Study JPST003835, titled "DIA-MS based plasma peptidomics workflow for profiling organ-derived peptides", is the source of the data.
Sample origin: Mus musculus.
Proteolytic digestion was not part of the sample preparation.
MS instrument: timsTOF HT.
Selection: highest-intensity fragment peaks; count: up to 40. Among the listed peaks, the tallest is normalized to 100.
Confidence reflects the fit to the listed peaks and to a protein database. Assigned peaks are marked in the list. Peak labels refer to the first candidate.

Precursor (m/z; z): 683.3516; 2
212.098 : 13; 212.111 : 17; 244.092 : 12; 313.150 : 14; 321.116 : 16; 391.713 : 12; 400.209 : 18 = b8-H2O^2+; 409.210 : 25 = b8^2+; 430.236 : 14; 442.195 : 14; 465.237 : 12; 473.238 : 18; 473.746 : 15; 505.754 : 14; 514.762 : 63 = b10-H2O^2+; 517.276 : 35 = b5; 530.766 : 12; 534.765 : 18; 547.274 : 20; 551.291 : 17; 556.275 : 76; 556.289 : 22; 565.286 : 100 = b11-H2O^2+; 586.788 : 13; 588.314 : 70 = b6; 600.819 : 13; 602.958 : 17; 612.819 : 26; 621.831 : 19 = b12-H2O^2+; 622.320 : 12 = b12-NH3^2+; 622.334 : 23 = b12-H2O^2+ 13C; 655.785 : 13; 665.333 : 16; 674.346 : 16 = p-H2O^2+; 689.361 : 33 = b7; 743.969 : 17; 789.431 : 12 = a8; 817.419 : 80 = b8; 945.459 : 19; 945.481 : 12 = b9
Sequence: RSSSVATQQTTLS (high)
Bond coverage: 5 of 12
Precursor neutral mass: 1364.689 Da
Residues the ladder does not order: R1-V5, T10-S13